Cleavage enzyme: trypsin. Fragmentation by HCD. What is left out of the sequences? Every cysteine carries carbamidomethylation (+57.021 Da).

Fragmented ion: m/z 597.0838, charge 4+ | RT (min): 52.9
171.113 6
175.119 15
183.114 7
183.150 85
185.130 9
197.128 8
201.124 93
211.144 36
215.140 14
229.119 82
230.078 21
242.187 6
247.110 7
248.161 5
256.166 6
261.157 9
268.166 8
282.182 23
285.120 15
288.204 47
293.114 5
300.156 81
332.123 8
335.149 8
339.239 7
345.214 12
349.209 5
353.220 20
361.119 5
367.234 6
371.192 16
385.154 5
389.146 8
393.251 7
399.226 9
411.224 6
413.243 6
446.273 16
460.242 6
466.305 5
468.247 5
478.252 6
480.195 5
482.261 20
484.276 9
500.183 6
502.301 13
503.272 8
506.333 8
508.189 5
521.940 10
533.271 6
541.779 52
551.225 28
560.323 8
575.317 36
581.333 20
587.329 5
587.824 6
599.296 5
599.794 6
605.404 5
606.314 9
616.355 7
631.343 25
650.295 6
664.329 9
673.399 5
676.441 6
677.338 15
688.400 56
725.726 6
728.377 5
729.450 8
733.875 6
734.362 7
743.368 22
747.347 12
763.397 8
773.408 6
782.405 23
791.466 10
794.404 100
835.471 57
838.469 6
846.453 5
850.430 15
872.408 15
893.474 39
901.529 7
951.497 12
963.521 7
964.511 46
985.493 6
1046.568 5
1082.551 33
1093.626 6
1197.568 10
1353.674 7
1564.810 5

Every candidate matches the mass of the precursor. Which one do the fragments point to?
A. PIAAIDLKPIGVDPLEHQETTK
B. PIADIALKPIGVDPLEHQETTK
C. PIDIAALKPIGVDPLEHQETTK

A. The b and y ion matches total 23 for A, 21 for B and 20 for C.

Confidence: very high
Fragment matches: y2+ 248.161, y3+ 349.209, y4+ 478.252, y5+ 606.314, y6+ 743.368, y7+ 872.408, y8+ 985.493, y9+ 1082.551, y9++ 541.779, y10+ 1197.568, y10++ 599.296, y12+ 1353.674, y12++ 677.338, y13++ 733.875, y14++ 782.405, y14+++ 521.940, y15++ 846.453, y20+++ 725.726, b2+ 211.144, b3+ 282.182, b4+ 353.220, b5+ 466.305, b6+ 581.333, y4-H2O+ 460.242, y9-NH3++ 533.271, y14-H2O++ 773.408, y17-H2O++ 951.497, a2+ 183.150, internal IAA 256.166, internal PIG 268.166, internal AID 300.156, internal LKP 339.239, internal PIGV 367.234, internal AAID 371.192, internal AIDL 413.243, internal PIGVD 482.261, y10++ isotope 599.794